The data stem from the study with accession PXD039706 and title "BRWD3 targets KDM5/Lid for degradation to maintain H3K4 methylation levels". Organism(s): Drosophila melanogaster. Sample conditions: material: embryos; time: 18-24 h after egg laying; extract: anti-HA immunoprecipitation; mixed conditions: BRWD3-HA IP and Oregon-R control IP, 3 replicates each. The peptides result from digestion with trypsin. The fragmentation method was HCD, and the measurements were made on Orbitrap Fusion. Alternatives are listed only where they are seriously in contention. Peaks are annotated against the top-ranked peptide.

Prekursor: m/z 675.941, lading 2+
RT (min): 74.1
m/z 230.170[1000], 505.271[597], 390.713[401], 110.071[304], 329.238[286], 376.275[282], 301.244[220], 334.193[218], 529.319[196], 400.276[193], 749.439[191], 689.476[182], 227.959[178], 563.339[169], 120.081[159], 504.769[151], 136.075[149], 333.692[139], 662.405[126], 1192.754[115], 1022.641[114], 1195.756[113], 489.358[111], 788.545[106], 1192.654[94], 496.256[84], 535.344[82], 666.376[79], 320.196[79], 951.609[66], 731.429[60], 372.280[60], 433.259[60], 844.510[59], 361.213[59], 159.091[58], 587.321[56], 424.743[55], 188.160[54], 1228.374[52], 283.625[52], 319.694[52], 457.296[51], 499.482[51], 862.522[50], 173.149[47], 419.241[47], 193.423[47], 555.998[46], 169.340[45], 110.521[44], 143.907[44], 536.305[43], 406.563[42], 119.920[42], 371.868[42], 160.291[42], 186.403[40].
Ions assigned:
ion	m/z
imm(Y)	136.075
intact tag	230.170
a1	301.244
b1	329.238
a2	372.280
y1	376.275
b2	400.276
y2	489.358
a3	535.344
b3	563.339
b4	662.405
y4	689.476
b5-H2O	731.429
b5	749.439
y5	788.545
b6-H2O	844.510
b6	862.522
y6	951.609
y7	1022.641
Leading candidate: [+229.1629]-VAYVSLLK[+229.1629] - high
Modified residues: a TMT 6/10/11-plex tag on the N-terminus and a TMT 6/10/11-plex tag on K8; Calculated mass: 1349.8688 Da; Protein: Chitinase 7 (Cht7, Q9VZV2); Taxon: Drosophila melanogaster; Measured neutral mass: 1349.867 Da